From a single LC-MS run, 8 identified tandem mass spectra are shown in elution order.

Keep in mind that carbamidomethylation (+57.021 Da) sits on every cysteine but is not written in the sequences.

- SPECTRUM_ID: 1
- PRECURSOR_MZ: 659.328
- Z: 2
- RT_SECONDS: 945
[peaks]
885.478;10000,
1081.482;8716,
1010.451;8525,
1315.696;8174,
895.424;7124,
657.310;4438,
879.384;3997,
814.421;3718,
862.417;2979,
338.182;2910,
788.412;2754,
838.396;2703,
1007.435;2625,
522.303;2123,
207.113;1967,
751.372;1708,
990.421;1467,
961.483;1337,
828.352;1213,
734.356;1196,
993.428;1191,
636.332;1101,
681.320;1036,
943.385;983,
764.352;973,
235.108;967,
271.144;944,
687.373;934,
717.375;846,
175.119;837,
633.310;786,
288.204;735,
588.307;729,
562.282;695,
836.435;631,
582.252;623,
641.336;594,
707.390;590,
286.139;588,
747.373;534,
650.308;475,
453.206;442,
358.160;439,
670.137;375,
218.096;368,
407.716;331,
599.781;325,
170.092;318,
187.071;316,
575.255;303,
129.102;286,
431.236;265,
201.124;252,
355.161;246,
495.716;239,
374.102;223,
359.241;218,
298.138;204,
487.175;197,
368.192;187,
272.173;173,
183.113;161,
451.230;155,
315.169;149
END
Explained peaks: y1 (175.119), b2 (187.071), b3 (286.139), y2 (288.204), y5 (588.307), y6 (687.373), y8 (885.478)
Match: GEVM(ox)PTVGQDLR 99%
Apparently also in the isolation window: NMQDM(ox)VEDYR, charge 2, m/z 658.77; its peaks: y2 (338.182), y3 (453.206), y4 (582.252), y5 (681.320), y6 (828.352), y7 (943.385)

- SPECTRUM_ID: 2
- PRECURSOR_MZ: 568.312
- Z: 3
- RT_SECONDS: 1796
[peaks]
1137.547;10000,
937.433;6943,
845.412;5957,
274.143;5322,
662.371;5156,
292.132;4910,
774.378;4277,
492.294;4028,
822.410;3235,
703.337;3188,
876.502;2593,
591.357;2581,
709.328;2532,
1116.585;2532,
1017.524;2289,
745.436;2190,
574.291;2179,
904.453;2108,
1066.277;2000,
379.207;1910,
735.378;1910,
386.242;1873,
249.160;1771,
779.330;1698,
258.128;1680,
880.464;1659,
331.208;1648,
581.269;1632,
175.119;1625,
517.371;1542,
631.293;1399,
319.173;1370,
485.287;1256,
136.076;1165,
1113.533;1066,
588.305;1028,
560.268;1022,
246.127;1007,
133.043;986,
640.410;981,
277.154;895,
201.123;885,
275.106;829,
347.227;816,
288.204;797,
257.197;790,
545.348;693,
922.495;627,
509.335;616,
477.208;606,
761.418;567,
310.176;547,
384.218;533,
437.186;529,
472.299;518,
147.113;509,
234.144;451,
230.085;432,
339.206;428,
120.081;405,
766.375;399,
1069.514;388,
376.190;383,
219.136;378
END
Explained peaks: y1 (175.119), y3 (331.208), internal PGLA (339.206), b4 (379.207), b5 (492.294), y5 (574.291), b6 (591.357), y6 (703.337), b8 (745.436), y7 (774.378), y8 (845.412)
Match: AVHALVPGLAAEQDGVR 99%
Apparently also in the isolation window: SIDLQFDGSR, charge 2, m/z 569.28; its peaks: b2 (201.123), y3 (319.173), y5 (581.269), y6 (709.328), y7 (822.410), y8 (937.433)

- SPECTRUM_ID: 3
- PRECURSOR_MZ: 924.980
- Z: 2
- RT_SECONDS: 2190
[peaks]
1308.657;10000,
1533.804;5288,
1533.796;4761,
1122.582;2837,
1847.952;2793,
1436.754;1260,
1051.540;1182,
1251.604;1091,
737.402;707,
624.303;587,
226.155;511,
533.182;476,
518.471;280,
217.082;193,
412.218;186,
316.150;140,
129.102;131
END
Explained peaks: b2 (217.082), internal PK (226.155), b3 (316.150), internal PKGE (412.218), y5 (624.303), y6 (737.402), y9 (1051.540), y10 (1122.582), y12 (1308.657), y13 (1436.754), y14 (1533.804)
Match: TDVPKGEANSIITSFNR 99%

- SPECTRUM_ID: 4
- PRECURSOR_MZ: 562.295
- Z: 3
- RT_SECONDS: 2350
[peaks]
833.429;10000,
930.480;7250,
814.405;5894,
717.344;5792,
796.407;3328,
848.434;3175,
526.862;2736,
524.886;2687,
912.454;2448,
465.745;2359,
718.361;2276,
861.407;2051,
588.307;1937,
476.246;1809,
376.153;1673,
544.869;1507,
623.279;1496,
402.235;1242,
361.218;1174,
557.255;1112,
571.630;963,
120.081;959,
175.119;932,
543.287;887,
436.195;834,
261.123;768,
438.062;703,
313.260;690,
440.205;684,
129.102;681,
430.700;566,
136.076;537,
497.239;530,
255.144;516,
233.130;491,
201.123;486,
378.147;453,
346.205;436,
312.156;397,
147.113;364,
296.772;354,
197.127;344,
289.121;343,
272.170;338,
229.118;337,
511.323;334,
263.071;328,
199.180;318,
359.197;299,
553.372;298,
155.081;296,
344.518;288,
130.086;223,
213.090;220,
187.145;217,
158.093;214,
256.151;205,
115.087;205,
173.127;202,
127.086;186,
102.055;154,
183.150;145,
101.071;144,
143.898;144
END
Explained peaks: immonium E (102.055), a2 (115.087), y1-NH3 (158.093), y1 (175.119), y9^2+ (465.745), b6 (557.255), y8 (833.429), y9 (930.480)
Match: AAVEEGVVPGGGCTLLR 90%

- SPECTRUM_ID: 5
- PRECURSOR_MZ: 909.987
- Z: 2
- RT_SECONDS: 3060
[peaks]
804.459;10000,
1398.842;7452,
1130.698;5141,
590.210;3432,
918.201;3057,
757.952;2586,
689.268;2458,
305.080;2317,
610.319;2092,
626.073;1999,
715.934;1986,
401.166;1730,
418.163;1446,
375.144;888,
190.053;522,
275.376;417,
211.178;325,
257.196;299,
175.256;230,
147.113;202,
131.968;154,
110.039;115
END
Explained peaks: y1 (147.113), b1 (190.053), b2 (305.080), internal DLGD (401.166), b3 (418.163), b5 (590.210), b6 (689.268), y14^2+ (757.952), y7 (804.459), y10 (1130.698)
Match: (ac)-M(ox)DLGDVVVKPVKDFAK 90%

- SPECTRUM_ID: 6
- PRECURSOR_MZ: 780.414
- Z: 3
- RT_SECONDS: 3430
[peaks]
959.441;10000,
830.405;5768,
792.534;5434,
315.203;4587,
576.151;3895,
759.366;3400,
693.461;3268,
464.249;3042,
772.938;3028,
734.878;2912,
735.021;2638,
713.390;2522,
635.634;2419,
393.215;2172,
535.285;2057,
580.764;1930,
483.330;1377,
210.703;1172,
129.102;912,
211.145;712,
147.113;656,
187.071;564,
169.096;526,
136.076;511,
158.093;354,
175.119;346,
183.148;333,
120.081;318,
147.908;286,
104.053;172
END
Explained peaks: immonium M (104.053), y1-H2O (129.102), y1 (147.113), internal AP (169.096), internal PI-CO (183.148), internal GE (187.071), internal PI (211.145), y3 (315.203), b5 (483.330), b7 (693.461), b8 (792.534), y9 (830.405), y10 (959.441)
Match: KLGIAPIVMSAGELESGNAGEPAK 90%

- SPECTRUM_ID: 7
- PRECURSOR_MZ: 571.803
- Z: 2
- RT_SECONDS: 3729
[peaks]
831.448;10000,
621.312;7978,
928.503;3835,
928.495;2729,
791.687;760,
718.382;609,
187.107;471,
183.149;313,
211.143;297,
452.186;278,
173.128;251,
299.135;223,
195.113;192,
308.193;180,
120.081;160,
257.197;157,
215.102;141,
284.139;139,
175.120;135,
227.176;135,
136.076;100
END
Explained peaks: immonium Y (136.076), y1 (175.120), internal PL-CO (183.149), a2 (187.107), internal PP (195.113), internal PL (211.143), b2 (215.102), internal PW (284.139), internal PPL (308.193), y4 (621.312), y6 (831.448), y7 (928.503)
Match: DVPPLPWYR 99%

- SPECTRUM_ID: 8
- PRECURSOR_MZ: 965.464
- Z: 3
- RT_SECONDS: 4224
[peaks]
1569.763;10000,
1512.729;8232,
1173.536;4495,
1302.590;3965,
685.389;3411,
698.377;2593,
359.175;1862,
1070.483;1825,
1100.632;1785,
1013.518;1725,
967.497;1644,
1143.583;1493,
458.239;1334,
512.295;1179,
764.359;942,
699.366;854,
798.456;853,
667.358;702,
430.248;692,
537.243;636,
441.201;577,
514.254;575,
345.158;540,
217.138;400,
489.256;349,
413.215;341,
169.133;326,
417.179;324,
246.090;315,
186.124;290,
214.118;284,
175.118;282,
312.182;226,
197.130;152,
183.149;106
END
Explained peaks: internal PV-CO (169.133), y1 (175.118), internal NV-CO (186.124), internal PV (197.130), internal NV (214.118), a2 (217.138), internal MN (246.090), y2 (312.182), internal MNV (345.158), b3 (359.175), a4 (430.248), internal EPVD (441.201), b4 (458.239), y4 (512.295), y5 (698.377), y8 (1013.518), y9 (1173.536), y10 (1302.590), y12 (1512.729), y13 (1569.763)
Match: IMNVIGEPVDEQGPIECSEVWSIHR 90%

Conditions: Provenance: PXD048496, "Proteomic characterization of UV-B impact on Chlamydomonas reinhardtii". The sample derives from Chlamydomonas reinhardtii. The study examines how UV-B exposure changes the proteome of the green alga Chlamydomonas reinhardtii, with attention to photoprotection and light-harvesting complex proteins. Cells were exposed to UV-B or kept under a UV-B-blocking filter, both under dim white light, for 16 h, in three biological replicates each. Sample details: material: cells, membrane-enriched pellet; treatment: UV-B; time: 16 h; medium: High Salt Medium. Proteolytic enzyme: trypsin. What were the spectra measured on? Q Exactive HF.